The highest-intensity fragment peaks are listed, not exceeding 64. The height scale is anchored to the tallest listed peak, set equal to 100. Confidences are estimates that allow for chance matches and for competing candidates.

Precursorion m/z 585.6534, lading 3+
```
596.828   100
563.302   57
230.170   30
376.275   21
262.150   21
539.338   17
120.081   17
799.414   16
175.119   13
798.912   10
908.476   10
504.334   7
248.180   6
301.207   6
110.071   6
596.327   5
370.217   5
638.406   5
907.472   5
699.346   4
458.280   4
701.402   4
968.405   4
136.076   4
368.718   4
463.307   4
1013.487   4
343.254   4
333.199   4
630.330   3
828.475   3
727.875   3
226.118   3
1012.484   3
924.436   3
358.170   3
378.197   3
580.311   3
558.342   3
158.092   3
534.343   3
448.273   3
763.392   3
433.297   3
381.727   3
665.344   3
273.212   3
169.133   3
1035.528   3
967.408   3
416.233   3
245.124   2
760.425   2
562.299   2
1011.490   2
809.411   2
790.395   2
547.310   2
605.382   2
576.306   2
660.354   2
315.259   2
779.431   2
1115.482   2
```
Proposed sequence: [+229.1629]-AFDPVAGENVQK[+229.1629], carrying a sodium ion in place of a proton (+21.982 Da) at an undetermined site
Estimated confidence: probable, 90%
Taxon: Oceanidesulfovibrio marinus
Observed mass: 1753.938 Da
Peak identities: 120.081 immonium F, 230.170 intact tag, 273.212 a1, 301.207 b1, 376.275 y1, 448.273 b2, 504.334 y2, 563.302 b3, 596.828 y9++, 660.354 b4, 727.875 y11++, 907.472 y6-H2O

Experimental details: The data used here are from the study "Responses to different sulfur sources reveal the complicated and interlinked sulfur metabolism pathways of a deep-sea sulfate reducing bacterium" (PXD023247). The sample comes from Oceanidesulfovibrio marinus. Sample details: run type: fraction series; strain: CS1; material: cells. Protease: trypsin. Measured on Q Exactive Plus (HCD).